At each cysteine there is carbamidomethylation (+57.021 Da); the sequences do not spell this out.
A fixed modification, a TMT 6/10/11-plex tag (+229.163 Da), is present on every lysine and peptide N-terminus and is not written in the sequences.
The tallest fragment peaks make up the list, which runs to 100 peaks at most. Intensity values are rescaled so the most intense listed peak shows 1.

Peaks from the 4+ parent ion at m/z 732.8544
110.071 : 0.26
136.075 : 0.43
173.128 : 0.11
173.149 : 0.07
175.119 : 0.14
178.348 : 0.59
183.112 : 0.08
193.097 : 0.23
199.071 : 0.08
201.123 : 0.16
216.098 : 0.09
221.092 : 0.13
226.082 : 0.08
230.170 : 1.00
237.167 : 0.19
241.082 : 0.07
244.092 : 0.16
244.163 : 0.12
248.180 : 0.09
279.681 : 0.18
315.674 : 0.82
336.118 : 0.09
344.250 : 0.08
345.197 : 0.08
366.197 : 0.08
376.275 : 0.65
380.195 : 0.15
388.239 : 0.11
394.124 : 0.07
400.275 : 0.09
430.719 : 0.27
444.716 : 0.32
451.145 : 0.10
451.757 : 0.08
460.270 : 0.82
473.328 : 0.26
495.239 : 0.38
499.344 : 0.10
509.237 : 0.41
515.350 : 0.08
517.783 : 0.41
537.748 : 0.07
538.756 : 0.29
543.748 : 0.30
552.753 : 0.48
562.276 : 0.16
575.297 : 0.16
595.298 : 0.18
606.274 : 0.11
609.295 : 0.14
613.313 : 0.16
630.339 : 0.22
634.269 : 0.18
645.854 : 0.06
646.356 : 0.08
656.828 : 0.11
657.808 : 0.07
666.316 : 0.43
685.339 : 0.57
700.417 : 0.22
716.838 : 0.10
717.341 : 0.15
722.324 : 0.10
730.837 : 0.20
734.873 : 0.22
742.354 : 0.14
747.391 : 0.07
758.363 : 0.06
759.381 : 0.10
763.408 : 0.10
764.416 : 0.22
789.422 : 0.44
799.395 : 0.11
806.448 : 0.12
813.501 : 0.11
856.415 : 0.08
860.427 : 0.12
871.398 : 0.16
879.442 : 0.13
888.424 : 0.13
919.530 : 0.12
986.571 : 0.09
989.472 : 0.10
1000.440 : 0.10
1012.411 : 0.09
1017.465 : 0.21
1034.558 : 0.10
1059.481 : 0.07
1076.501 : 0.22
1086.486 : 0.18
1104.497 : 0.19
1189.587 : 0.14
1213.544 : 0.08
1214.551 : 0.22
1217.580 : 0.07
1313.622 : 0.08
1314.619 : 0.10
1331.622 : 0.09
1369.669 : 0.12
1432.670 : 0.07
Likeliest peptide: REDEEESLNEVGYDDIGGCRK
Estimated probability: 0.99
Could also be: none
Formula: C115[13C]8H196N32[15N]2O46S; Theoretical neutral mass: 2927.3973 Da; Share of listed intensity explained: 68%; Cleavages seen: 15 of 20; Observed mass: 2927.388 Da; Stretches of unproven order: R1-D3, G17-R20
Annotated peaks: 376.275 [y1], 806.448 [y5], 919.530 [y6], 460.270 [y6^2+], 1034.558 [y7], 517.783 [y7^2+], 575.297 [y8^2+], 656.828 [y9^2+], 1369.669 [y10], 685.339 [y10^2+], 734.873 [y11^2+], 799.395 [y12^2+], 856.415 [y13^2+], 630.339 [b3], 315.674 [b3^2+], 759.381 [b4], 380.195 [b4^2+], 888.424 [b5], 444.716 [b5^2+], 1017.465 [b6], 509.237 [b6^2+], 1104.497 [b7], 552.753 [b7^2+], 1217.580 [b8], 609.295 [b8^2+], 1331.622 [b9], 666.316 [b9^2+], 730.837 [b10^2+], 515.350 [y2-NH3], 789.422 [y5-NH3], 451.757 [y6-NH3^2+], 1076.501 [y17-H2O^2+], 613.313 [b3-NH3], 742.354 [b4-NH3], 871.398 [b5-NH3], 1000.440 [b6-NH3], 1086.486 [b7-H2O], 543.748 [b7-H2O^2+], 1313.622 [b9-H2O], 657.808 [b9-NH3^2+], 722.324 [b10-NH3^2+], 860.427 [a5], 989.472 [a6], 1189.587 [a8], 173.128 [int. SL-CO], 183.112 [int. SL-H2O], 193.097 [int. GY-CO], 201.123 [int. SL], 216.098 [int. NE-CO], 221.092 [int. GY], 226.082 [int. NE-H2O], 244.092 [int. NE], 336.118 [int. GYD], 394.124 [int. YDD], 451.145 [int. GYDD], 136.075 [Imm-Y], 230.170 [whole tag], 1314.619 [b9-H2O isotope]

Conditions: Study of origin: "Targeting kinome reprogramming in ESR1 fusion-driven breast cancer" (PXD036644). Organisms in this study: Homo sapiens and Mus musculus. Sample details: material: patient-derived xenograft tumor; clinical group: ER-positive breast cancer; fraction: 04. Protein cleavage by trypsin. Mass spectrometer: LTQ Orbitrap. Fragmentation method: HCD.